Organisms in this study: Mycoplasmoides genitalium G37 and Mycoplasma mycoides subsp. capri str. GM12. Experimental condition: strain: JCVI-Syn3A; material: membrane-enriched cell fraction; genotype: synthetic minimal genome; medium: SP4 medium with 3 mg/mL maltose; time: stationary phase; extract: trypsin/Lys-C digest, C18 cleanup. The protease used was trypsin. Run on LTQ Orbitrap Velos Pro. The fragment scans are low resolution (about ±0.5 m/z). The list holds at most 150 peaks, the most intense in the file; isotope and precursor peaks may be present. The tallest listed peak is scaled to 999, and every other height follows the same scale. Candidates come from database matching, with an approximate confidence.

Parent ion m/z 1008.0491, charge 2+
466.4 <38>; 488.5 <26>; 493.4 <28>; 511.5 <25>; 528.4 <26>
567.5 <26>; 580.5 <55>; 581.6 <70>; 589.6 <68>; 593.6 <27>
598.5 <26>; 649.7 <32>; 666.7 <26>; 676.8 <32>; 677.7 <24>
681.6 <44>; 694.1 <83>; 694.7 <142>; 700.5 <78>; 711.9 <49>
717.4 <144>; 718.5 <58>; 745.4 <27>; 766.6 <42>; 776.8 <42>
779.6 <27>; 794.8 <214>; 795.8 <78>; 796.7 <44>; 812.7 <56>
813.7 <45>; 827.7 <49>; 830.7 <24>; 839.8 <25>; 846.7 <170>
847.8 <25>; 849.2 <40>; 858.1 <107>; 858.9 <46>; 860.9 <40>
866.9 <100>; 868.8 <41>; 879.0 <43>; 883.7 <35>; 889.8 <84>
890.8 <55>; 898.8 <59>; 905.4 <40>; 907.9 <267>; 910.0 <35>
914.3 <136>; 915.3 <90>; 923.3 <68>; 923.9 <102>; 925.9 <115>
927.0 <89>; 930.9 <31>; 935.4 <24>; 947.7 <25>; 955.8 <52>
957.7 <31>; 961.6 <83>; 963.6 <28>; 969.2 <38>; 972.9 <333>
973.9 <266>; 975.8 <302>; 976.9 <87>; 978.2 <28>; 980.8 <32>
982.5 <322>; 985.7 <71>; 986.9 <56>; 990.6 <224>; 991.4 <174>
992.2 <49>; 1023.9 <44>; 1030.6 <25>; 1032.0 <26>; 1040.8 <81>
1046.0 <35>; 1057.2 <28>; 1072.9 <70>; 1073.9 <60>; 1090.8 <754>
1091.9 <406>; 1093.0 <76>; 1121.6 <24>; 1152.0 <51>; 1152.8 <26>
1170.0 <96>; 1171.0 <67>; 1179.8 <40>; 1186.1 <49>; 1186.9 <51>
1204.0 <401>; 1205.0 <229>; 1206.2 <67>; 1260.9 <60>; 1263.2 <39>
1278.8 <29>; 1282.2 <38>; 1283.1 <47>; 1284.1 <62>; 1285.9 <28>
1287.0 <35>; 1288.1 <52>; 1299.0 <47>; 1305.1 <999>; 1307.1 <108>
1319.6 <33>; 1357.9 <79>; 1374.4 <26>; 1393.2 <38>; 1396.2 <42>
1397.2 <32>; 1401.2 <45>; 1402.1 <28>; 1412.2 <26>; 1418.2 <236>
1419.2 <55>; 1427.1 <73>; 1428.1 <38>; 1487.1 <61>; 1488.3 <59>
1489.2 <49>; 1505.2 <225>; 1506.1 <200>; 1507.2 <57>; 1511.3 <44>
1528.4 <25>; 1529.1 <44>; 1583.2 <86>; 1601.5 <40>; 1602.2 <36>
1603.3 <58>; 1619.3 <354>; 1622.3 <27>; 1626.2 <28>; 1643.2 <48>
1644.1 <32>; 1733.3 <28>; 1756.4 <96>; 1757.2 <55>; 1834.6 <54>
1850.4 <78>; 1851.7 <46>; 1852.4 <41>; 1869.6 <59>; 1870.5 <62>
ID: GILLNSLTLN[+0.9840]EEQTDLLK
Estimated probability: 99%
Formula: C88H151N21O32
Theoretical neutral mass: 2014.0834 Da
Precursor error: +0.1 ppm
Share of listed intensity explained: 53%
Protein: Ribosome-binding ATPase YchF (ychF, A0AAE2JSX9)
Residues: 175-192
Measured neutral mass: 2014.084 Da
Peak annotations: {"488.5": "y4", "589.6": "y5", "846.7": "y7", "975.8": "y8", "1090.8": "y9", "1204.0": "y10", "1305.1": "y11", "1418.2": "y12", "1505.2": "y13", "1619.3": "y14", "866.9": "y15++", "711.9": "b7", "812.7": "b8", "925.9": "b9", "1040.8": "b10", "1170.0": "b11", "1299.0": "b12", "1427.1": "b13", "1643.2": "b15", "1756.4": "b16", "1072.9": "y9-H2O", "1186.9": "y10-NH3", "1287.0": "y11-H2O", "1487.1": "y13-H2O", "914.3": "y16-H2O++", "581.6": "b6-NH3", "694.7": "b7-NH3", "794.8": "b8-H2O", "907.9": "b9-H2O", "1023.9": "b10-NH3", "1152.0": "b11-H2O", "1626.2": "b15-NH3", "1852.4": "b17-NH3", "847.8": "y7 M+1", "976.9": "y8 M+1", "1091.9": "y9 M+1", "1171.0": "b11 M+1", "1205.0": "y10 M+1", "1419.2": "y12 M+1", "1428.1": "b13 M+1", "1488.3": "y13-H2O M+1", "1506.1": "y13 M+1", "1644.1": "b15 M+1", "1757.2": "b16 M+1"}